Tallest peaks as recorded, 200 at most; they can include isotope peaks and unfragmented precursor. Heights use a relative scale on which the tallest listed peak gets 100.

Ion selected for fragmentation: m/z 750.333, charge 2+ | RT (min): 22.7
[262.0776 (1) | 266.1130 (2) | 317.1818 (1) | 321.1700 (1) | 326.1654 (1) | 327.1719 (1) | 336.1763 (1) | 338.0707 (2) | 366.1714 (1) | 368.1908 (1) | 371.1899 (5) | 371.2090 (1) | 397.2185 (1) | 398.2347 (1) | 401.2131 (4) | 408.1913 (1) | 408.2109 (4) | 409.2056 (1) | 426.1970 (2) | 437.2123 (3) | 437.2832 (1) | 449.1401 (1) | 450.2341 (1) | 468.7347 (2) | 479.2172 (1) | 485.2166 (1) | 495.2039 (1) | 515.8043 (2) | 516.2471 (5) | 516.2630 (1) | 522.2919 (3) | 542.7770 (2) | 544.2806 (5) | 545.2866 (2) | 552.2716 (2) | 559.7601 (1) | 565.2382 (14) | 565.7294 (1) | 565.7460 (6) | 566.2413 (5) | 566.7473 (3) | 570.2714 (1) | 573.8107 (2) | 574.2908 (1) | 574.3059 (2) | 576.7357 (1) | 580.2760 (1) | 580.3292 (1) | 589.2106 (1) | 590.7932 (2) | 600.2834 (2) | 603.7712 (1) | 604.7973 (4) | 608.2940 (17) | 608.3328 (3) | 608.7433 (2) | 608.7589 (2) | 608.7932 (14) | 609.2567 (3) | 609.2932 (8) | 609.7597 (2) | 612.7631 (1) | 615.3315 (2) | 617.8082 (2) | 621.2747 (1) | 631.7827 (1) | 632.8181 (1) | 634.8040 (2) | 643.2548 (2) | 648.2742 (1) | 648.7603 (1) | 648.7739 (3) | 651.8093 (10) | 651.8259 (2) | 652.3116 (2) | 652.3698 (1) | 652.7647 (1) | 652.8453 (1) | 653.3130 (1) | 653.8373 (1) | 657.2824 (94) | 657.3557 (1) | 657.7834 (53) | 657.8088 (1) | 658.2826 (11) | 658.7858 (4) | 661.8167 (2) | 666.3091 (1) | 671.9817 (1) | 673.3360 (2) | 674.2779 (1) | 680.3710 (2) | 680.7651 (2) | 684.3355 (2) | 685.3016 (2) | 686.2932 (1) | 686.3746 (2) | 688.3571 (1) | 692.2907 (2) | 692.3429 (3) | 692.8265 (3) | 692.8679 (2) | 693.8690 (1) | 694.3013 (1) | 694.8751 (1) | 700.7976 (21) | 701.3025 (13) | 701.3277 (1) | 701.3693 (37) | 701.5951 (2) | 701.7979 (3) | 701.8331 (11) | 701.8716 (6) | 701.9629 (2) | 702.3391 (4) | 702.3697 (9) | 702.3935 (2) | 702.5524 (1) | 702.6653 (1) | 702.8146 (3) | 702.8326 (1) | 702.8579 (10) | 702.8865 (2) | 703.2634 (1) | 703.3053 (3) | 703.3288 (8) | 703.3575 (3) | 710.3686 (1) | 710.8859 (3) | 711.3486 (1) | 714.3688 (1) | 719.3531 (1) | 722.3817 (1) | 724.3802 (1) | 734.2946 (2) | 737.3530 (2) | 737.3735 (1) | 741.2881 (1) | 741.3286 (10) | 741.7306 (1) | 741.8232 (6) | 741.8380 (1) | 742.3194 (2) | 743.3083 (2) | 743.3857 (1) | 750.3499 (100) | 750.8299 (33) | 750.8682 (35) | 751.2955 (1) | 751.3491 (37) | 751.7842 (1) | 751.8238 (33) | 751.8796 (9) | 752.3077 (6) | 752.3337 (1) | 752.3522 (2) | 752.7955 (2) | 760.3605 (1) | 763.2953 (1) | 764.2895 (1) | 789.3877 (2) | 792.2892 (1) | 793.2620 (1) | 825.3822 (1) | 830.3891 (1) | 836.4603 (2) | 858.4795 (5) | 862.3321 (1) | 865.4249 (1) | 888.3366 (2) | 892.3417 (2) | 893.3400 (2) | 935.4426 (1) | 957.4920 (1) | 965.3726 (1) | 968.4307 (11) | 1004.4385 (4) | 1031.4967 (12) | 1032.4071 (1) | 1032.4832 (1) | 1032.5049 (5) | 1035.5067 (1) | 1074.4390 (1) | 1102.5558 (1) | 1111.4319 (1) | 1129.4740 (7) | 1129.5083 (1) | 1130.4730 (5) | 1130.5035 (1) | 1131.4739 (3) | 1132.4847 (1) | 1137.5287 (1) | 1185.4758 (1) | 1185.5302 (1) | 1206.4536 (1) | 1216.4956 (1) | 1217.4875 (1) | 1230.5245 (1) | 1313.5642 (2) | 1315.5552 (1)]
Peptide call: VSPSPS(+79.97)QESLSSSK
Probability correct: 98%
Next best: n/a
Chemical formula: C58H99N16O28P; Monoisotopic mass: 1498.6552 Da; Cleavages seen: 10 of 13; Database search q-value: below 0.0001; Organism: Homo sapiens; Order not shown by the fragments: S9-L10, S12-K14
Assigned peaks: 657.2824: y12(2+) | 657.7834: y12(2+) isotope | 700.7976: y13(2+) | 608.2940: y12-H3PO4(2+) | 565.2382: y10(2+) | 701.3025: y13(2+) isotope | 1031.4967: y10-H3PO4 | 658.2826: y12(2+) 2nd isotope | 741.3286: p-H2O(2+) | 651.8093: y13-H3PO4(2+) | 1129.4740: y10 | 1130.4730: y10 isotope | 1032.5049: y10-H3PO4 isotope | 371.1899: b4 | 516.2471: y10-H3PO4(2+) | 658.7858: y12(2+) 3rd isotope | 408.2109: y4 | 648.7739: y12-NH3(2+) | 608.3328: y6 | 609.2567: y11(2+) isotope | 1131.4739: y10 2nd isotope | 608.7589: y11(2+) | 652.3116: y13-H3PO4(2+) isotope | 609.7597: y11(2+) 2nd isotope | 1313.5642: y12 | 692.2907: y13-NH3(2+) | 892.3417: b8 | 893.3400: b8 isotope | 321.1700: y3 | 719.3531: y7-H2O | 1216.4956: y11 | 1132.4847: y10 3rd isotope | 737.3735: y7 | 449.1401: int PSPS(+79.97) | 763.2953: b7 | 648.2742: y12-H2O(2+) | 450.2341: b5-H2O | 1032.4071: y9 | 1074.4390: b10-H2O | 865.4249: y8 | 559.7601: y11-H3PO4(2+)

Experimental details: The sample under study is from Homo sapiens. Protease: trypsin. Instrument = autoflex.